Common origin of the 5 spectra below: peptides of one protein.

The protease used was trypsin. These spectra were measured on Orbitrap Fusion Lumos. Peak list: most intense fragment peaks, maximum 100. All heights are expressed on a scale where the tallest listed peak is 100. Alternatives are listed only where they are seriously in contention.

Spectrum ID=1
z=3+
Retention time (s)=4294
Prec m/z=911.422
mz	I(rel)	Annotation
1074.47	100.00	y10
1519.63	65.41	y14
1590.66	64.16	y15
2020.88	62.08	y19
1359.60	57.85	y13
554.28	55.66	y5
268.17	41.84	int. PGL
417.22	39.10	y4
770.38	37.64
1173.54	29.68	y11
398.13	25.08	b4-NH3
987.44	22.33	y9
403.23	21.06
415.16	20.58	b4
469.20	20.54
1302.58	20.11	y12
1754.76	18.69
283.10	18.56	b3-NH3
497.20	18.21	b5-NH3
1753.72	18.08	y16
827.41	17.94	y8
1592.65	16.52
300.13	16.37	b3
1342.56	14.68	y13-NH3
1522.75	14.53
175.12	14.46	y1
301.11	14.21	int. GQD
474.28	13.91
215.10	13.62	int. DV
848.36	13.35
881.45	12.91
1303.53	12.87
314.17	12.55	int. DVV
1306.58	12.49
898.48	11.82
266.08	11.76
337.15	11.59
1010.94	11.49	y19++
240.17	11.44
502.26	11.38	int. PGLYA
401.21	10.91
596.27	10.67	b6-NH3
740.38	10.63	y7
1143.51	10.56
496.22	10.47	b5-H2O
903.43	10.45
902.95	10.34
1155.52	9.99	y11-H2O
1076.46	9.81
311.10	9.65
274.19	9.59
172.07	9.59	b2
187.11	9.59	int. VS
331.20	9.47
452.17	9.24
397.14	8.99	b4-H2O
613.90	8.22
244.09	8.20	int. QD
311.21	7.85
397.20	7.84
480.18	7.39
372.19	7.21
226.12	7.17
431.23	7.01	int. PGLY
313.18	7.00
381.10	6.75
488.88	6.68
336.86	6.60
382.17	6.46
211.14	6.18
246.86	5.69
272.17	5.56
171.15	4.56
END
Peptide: NGQDVVVPGLYAC(+57.02)GEVSC(+57.02)SSVHGANR
Match confidence: 99%

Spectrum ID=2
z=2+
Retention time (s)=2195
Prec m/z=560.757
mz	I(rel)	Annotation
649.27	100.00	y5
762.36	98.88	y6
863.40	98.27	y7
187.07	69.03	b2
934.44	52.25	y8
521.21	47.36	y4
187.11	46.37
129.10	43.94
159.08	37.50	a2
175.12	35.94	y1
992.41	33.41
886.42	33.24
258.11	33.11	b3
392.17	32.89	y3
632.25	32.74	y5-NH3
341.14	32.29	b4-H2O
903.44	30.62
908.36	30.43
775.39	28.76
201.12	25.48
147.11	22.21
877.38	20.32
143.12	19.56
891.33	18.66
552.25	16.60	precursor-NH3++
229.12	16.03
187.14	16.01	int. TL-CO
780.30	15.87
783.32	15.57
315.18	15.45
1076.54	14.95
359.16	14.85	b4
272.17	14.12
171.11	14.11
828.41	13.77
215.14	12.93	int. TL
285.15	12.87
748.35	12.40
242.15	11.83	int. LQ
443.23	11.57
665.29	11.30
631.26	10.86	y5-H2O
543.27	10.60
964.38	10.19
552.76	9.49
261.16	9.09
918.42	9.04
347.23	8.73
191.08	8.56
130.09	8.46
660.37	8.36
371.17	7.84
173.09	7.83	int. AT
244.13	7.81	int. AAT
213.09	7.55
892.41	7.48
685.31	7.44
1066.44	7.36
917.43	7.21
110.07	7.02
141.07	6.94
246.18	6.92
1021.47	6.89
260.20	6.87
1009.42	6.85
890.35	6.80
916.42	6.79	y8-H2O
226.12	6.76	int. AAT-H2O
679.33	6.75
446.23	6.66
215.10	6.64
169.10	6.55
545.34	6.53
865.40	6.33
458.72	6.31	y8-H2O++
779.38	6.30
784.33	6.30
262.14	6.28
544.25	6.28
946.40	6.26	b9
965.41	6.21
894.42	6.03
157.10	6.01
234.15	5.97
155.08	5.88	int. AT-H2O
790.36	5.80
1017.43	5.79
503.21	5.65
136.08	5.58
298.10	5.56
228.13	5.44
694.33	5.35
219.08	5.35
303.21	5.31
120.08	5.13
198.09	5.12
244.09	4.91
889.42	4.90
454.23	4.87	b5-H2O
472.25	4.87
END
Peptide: DAATLQEGC(+57.02)R
Match confidence: 99%

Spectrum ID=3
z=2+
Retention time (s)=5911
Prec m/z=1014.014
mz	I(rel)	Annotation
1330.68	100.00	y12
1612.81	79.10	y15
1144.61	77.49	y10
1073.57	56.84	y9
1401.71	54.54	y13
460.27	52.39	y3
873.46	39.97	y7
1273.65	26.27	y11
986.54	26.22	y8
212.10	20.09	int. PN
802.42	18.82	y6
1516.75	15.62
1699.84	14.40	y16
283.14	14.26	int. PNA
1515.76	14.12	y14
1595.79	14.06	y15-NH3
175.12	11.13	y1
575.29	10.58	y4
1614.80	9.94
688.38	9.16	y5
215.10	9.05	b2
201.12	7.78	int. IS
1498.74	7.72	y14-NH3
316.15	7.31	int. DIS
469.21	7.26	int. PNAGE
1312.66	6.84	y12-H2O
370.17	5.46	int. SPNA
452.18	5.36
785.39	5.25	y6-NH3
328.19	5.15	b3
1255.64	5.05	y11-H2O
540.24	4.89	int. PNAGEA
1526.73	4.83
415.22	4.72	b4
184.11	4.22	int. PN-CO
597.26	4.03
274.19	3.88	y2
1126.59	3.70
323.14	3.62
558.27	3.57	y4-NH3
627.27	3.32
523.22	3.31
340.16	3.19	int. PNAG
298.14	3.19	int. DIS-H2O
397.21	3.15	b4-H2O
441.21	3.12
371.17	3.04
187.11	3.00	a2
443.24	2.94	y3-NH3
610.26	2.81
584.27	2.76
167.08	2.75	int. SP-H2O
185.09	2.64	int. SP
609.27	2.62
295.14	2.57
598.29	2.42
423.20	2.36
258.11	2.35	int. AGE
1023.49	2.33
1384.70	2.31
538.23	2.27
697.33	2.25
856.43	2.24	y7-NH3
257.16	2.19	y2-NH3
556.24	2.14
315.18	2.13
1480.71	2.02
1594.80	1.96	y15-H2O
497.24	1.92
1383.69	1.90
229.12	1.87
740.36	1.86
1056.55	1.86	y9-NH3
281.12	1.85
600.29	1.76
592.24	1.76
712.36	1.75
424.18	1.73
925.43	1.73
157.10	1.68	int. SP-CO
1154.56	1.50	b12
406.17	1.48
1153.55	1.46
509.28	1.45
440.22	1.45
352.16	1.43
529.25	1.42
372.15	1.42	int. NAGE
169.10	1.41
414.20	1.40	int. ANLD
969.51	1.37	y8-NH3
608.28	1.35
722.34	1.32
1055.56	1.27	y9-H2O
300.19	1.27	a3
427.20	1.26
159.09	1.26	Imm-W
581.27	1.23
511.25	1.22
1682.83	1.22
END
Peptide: VDISPNAGEASLANLDWVR
Match confidence: 99%

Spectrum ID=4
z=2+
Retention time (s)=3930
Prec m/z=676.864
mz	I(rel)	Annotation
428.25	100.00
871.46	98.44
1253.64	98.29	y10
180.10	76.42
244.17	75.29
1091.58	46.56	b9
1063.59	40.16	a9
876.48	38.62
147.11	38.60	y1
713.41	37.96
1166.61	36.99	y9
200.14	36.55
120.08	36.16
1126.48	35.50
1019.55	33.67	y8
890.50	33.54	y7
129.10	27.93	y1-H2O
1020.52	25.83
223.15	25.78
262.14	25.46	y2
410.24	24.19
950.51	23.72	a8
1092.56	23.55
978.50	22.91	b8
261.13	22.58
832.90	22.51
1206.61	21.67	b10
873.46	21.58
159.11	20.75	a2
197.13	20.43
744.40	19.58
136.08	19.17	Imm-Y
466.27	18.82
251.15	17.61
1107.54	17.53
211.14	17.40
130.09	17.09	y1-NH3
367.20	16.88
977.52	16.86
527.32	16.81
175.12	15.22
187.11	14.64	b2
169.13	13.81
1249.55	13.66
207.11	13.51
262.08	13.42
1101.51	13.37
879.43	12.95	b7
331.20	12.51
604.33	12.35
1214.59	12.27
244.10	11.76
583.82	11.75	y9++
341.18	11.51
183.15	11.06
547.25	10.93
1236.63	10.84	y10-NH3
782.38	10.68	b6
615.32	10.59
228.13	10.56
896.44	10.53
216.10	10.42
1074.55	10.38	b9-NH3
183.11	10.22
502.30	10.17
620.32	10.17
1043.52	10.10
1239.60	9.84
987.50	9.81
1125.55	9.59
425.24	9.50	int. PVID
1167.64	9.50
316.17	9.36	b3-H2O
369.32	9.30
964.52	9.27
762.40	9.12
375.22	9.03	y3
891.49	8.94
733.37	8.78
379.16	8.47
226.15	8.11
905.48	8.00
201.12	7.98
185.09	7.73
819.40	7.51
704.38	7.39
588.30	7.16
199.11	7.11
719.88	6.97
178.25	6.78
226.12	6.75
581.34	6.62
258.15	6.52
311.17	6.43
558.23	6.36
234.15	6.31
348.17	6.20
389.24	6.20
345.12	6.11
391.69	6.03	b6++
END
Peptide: VSFEYRPVIDK
Match confidence: 99%
Probable second peptide in the scan: IM(+15.99)NTYSVVPSPK/2 at m/z 676.35, with 244.17: y2; 261.13: b2; 331.20: y3; 428.25: y4; 527.32: y5; 713.41: y7; 876.48: y8

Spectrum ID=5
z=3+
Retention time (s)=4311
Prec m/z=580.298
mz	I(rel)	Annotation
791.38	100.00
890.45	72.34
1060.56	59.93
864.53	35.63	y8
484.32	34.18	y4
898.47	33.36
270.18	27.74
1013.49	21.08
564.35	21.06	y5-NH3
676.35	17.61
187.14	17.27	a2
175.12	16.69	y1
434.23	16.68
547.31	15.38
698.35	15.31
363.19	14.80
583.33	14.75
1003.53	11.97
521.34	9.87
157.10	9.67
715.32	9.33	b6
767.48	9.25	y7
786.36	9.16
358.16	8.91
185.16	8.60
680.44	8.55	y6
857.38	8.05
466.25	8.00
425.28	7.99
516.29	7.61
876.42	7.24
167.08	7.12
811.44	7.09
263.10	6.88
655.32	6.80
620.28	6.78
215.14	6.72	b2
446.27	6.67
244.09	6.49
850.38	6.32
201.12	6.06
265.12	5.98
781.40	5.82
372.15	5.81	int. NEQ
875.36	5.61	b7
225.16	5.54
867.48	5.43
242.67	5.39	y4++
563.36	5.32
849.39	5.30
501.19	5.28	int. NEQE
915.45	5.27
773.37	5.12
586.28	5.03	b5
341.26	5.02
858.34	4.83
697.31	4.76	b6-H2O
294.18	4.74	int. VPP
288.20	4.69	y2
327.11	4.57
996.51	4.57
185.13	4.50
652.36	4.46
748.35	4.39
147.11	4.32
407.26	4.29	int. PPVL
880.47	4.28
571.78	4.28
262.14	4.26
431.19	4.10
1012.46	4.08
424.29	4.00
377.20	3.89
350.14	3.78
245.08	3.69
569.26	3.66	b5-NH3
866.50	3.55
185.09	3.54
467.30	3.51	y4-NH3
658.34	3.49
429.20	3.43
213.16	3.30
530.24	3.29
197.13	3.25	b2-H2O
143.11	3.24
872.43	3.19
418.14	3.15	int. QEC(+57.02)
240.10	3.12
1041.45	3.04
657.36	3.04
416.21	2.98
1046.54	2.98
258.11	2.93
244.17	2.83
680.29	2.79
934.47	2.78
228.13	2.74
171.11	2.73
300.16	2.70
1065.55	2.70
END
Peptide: TLNEQEC(+57.02)PSVPPVLR
Match confidence: 99%
Probable second peptide in the scan: VGLVDELATDK/2 at m/z 580.31, with 147.11: y1; 157.10: b2; 262.14: y2; 270.18: b3; 363.19: y3; 434.23: y4; 547.31: y5; 676.35: y6; 791.38: y7; 890.45: y8; 1003.53: y9; 1060.56: y10

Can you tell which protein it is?
succinate dehydrogenase (g.20517, A0A1B6EZ12, Cuerna arida).

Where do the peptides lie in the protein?
NGQDVVVPGLYACGEVSCSSVHGANR (87-112), VDISPNAGEASLANLDWVR (142-160), DAATLQEGCR (188-197), VSFEYRPVIDK (297-307), TLNEQECPSVPPVLR (308-322).

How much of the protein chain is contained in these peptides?
They account for 81 of the protein's 324 residues (25%).